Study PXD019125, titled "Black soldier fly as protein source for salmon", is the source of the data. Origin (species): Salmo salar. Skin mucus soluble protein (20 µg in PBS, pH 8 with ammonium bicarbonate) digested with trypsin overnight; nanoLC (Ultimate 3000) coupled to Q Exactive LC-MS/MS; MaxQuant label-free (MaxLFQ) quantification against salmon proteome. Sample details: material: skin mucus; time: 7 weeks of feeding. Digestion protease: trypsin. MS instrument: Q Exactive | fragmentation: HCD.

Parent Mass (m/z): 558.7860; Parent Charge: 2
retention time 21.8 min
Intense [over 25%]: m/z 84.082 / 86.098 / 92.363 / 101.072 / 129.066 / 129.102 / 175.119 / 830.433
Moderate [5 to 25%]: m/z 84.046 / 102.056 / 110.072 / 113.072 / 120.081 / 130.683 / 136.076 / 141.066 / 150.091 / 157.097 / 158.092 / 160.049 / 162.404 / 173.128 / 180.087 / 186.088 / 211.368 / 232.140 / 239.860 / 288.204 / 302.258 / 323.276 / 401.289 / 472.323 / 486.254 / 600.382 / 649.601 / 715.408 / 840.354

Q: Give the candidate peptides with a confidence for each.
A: {"GAGTDDQALIR": 0.99}

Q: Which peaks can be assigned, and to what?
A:
84.046  Imm-Q-NH3
86.098  Imm-L/I
101.072  a2
129.066  b2
158.092  a3
175.119  y1
186.088  b3
288.204  y2
401.289  y3
472.323  y4
600.382  y5
715.408  y6
830.433  y7

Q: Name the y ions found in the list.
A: y1, y2, y3, y4, y5, y6 and y7.